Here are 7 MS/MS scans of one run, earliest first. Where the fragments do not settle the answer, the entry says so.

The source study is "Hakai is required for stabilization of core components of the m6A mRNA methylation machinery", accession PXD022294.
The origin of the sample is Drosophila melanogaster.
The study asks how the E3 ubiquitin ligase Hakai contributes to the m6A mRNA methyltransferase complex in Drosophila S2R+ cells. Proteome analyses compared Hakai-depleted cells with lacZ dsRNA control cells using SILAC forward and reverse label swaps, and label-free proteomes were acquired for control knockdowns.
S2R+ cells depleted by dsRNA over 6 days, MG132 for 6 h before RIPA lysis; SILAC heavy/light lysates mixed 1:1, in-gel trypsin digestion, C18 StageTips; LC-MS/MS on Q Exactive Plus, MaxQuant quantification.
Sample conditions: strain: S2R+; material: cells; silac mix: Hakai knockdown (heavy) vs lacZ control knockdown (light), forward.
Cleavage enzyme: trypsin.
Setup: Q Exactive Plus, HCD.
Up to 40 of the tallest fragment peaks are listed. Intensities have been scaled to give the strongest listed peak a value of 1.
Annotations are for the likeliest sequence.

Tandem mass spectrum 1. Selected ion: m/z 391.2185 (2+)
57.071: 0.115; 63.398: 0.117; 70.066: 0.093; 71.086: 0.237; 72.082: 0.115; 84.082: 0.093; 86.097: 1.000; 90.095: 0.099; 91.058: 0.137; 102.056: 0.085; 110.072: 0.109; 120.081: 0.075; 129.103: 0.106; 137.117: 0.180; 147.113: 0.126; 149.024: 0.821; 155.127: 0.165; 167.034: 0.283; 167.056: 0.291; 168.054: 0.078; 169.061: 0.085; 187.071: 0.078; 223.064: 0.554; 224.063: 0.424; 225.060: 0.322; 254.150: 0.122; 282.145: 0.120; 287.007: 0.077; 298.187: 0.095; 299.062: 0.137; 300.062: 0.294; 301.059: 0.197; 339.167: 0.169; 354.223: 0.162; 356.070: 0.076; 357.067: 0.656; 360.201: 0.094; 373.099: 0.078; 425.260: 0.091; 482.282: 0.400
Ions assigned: 155.13 (y1 +K(+8)) | 354.22 (y3 +AQ) | 425.26 (y4 +A) | 482.28 (y5 +G) | 298.19 (y6^2+ +L) | 187.07 (b2 +EG) | 137.12 (y1-18) | 169.06 (b2-18) | 282.15 (b3-18) | 339.17 (b4-18) | 102.06 (a1) | 86.10 (imm(L/I))
Suggested sequence: EGLGAAQK(+8)
Confidence in the match: 99%
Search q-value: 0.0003
Order taken from the database: E1-G2, A6-Q7

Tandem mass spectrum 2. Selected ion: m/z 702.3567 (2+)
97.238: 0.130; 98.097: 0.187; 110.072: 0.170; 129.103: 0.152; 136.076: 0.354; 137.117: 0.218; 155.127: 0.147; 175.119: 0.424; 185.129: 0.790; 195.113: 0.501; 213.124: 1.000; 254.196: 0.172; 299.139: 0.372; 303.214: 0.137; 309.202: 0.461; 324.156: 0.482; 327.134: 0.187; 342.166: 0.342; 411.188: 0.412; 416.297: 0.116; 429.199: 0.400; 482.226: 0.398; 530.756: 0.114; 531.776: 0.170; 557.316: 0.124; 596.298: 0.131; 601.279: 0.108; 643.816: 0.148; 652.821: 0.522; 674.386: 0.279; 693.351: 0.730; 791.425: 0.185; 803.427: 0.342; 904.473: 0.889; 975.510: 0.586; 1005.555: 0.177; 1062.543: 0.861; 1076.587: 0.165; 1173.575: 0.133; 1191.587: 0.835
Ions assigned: 175.12 (y1 +R) | 303.21 (y2 +K) | 416.30 (y3 +I) | 674.39 (y5 +EE) | 803.43 (y6 +E) | 904.47 (y7 +T) | 975.51 (y8 +A) | 1062.54 (y9 +S) | 531.78 (y9^2+) | 1191.59 (y10 +E) | 596.30 (y10^2+) | 213.12 (b2 +(+26)-VS) | 342.17 (b3 +E) | 429.20 (b4 +S) | 601.28 (b6 +AT) | 1173.58 (y10-18) | 195.11 (b2-18) | 324.16 (b3-18) | 411.19 (b4-18) | 482.23 (b5-18) | 98.10 (a1) | 185.13 (a2) | 693.35 (precursor-18^2+)
Suggested sequence: (+26)-VSESATEEEIKR
Confidence in the match: 70%

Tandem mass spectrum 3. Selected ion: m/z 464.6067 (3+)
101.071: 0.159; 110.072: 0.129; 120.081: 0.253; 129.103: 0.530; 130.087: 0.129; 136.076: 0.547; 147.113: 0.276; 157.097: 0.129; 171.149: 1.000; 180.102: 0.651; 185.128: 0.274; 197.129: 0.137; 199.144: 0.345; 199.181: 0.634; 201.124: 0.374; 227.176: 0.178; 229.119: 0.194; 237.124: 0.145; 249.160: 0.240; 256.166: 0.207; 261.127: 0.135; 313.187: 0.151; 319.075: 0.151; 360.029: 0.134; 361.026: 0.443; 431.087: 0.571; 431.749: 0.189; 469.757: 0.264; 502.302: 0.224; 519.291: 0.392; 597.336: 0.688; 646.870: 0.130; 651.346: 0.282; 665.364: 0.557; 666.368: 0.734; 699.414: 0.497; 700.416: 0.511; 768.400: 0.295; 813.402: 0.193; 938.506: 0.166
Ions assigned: 147.11 (y1 +K) | 768.40 (y8) | 938.51 (y10 +GI) | 469.76 (y10^2+) | 519.29 (y11^2+ +V) | 597.34 (y13^2+ +GV) | 646.87 (y14^2+ +V) | 199.14 (b2 +VV) | 256.17 (b3 +G) | 129.10 (y1-18) | 130.09 (y1-17) | 201.12 (y2-17) | 171.15 (a2) | 313.19 (internal-GVVG) | 110.07 (imm(H))
Suggested sequence: VVGVVGIGHAN(deam)GIAK
Confidence in the match: 45%

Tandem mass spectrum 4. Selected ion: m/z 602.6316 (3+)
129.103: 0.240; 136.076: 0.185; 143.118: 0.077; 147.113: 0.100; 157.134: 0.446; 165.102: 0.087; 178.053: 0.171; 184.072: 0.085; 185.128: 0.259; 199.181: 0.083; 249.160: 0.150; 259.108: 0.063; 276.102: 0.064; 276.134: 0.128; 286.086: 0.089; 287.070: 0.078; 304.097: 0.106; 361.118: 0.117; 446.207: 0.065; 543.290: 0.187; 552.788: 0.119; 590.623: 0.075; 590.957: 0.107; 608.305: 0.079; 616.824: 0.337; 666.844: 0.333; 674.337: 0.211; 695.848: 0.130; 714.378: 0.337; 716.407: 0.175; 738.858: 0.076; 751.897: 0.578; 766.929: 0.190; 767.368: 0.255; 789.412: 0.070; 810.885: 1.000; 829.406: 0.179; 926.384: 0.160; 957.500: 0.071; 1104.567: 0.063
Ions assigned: 543.29 (y10^2+) | 616.82 (y11^2+ +F) | 674.34 (y12^2+ +D) | 738.86 (y13^2+ +E) | 767.37 (y14^2+ +G) | 810.89 (y15^2+ +S) | 185.13 (b2 +AL) | 608.31 (y11-17^2+) | 157.13 (a2)
Suggested sequence: ALSGEDFPALGSEAERR selected as M+1
Confidence in the match: 90%
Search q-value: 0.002
Order taken from the database: A1-L2, P8-R17

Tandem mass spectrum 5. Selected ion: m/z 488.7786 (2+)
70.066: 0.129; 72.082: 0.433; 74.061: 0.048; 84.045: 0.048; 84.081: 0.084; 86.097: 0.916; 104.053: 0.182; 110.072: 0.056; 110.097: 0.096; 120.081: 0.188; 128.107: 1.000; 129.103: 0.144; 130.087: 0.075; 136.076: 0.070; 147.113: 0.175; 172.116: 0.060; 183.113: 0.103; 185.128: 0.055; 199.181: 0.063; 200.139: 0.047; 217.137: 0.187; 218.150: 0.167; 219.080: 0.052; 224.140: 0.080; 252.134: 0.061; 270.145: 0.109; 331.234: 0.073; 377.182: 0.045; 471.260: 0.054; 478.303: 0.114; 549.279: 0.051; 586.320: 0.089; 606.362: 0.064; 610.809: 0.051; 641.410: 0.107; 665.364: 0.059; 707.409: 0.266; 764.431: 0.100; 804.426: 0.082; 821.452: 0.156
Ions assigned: 147.11 (y1 +K) | 218.15 (y2 +A) | 331.23 (y3 +L) | 478.30 (y4 +F) | 606.36 (y5 +Q) | 707.41 (y6 +T) | 821.45 (y7 +N) | 270.15 (b2 +(ac)-LN) | 129.10 (y1-18) | 130.09 (y1-17) | 200.14 (y2-18) | 804.43 (y7-17) | 252.13 (b2-18) | 128.11 (a1) | 185.13 (internal-LA) | 377.18 (internal-TQF) | 74.06 (imm(T)) | 84.05 (imm(Q-17)) | 84.08 (imm(K-17)) | 86.10 (imm(L/I)) | 120.08 (imm(F))
Suggested sequence: (ac)-LNTQFLAK
Confidence in the match: 85%
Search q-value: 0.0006
Order taken from the database: none

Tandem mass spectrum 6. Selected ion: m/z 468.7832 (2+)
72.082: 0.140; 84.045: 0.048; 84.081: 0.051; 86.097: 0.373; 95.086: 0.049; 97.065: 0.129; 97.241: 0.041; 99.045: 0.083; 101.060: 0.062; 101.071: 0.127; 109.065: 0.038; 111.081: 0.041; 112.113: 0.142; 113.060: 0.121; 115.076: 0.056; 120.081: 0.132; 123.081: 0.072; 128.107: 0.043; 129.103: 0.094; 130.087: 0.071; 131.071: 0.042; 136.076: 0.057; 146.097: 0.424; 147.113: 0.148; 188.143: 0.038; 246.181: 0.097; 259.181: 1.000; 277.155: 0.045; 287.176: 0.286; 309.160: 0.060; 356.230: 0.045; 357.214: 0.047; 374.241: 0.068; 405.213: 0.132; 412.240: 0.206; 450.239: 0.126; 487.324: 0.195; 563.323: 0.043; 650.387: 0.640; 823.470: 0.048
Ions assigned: none
Suggested sequence: unassigned

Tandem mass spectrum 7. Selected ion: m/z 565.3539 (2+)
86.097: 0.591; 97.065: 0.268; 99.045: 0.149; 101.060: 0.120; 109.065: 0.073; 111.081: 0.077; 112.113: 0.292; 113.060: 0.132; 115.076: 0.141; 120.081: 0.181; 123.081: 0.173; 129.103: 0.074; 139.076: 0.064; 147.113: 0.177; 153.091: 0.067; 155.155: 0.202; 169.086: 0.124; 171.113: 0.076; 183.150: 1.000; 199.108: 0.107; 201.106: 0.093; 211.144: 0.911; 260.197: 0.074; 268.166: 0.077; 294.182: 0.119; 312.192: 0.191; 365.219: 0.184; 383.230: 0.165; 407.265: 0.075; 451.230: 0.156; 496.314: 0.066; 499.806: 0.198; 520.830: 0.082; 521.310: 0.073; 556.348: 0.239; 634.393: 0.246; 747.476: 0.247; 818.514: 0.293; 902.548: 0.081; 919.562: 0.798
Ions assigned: 147.11 (y1 +K) | 260.20 (y2 +I) | 407.27 (y3 +F) | 521.31 (y4 +N) | 634.39 (y5 +L) | 747.48 (y6 +I) | 818.51 (y7 +A) | 919.56 (y8 +T) | 211.14 (b2 +(+26)-IA) | 312.19 (b3 +T) | 383.23 (b4 +A) | 496.31 (b5 +I) | 129.10 (y1-18) | 294.18 (b3-18) | 365.22 (b4-18) | 112.11 (a1) | 183.15 (a2) | 556.35 (precursor-18^2+) | 86.10 (imm(L/I)) | 120.08 (imm(F))
Suggested sequence: (+26)-IATAILNFIK
Confidence in the match: 85%
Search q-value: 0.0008
Order taken from the database: I1-A2